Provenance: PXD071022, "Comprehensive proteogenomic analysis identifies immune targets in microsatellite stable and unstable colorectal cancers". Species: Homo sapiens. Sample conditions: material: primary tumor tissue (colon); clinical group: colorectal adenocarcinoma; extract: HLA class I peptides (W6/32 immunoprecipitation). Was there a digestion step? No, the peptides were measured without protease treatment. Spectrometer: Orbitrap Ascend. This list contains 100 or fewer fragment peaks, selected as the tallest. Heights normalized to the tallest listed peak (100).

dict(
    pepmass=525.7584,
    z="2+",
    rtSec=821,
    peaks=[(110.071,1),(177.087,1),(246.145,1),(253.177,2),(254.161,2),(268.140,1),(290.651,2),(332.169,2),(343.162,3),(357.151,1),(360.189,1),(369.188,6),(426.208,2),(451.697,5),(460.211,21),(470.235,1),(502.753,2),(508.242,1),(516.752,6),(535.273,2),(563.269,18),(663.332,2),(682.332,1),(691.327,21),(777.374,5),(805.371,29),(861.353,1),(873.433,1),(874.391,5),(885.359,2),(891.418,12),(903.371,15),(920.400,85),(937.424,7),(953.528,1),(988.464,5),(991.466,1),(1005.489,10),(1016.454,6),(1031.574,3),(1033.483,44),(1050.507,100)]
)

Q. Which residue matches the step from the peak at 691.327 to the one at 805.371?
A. Gap: 114.044 | Match: asparagine (N) | Residue mass: 114.043

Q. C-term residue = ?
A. L/I = leucine or isoleucine.

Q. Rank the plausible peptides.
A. {"RPDGHQNNL": "99%"}

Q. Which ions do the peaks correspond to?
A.
immonium H 110.071
y2 246.145
b2 254.161
y3-NH3 343.162
int QNN 357.151
y3 360.189
b3 369.188
b4 426.208
b8-NH3²⁺ 451.697
b8²⁺ 460.211
y4-H2O 470.235
prec-H2O²⁺ 516.752
a5 535.273
b5 563.269
a6 663.332
y6 682.332
b6 691.327
a7 777.374
b7 805.371
prec 1050.507

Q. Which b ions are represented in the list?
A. b2, b3, b4, b5, b6, b7 and b8.

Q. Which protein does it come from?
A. Importin subunit beta-1 (KPNB1, Q14974), residues 516 to 524.

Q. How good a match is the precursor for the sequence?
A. Calc. m/z 525.7574, error +1.9 ppm.

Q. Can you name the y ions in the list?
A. y2, y3 and y6.